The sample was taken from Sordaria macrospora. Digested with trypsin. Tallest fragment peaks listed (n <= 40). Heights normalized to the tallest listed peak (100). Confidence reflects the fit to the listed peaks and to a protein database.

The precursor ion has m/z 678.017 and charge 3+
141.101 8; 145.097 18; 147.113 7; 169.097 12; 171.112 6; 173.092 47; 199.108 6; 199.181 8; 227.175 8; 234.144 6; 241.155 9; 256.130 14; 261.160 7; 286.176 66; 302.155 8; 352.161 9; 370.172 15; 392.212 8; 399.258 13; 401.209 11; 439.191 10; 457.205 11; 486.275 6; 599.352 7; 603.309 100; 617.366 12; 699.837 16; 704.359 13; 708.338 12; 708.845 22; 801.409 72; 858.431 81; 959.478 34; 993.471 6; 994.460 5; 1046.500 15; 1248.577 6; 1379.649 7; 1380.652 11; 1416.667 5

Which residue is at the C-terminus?
Lysine (K)

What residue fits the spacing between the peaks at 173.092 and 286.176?
It works out to 113.084, which fits leucine or isoleucine (L/I) (residue mass 113.084).

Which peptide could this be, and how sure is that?
TALLFAPASNSTGPTPNSASK
Reliability: confident, 99%

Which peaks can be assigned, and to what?
141.101 is internal-AP-CO, 145.097 is a2, 147.113 is y1, 169.097 is internal-AP, 171.112 is internal-PT-CO, 173.092 is b2, 199.108 is internal-PT, 199.181 is internal-LL-CO, 227.175 is internal-LL, 234.144 is y2, 256.130 is internal-PAS, 261.160 is internal-LF, 286.176 is b3, 302.155 is y6²⁺, 370.172 is internal-PASN, 392.212 is y4, 399.258 is b4, 401.209 is y8²⁺, 457.205 is internal-PASNS, 599.352 is b6-H2O, 603.309 is y6, 617.366 is b6, 699.837 is y15-NH3²⁺, 704.359 is y7, 708.338 is y15²⁺, 801.409 is y8, 858.431 is y9, 959.478 is y10, 1046.500 is y11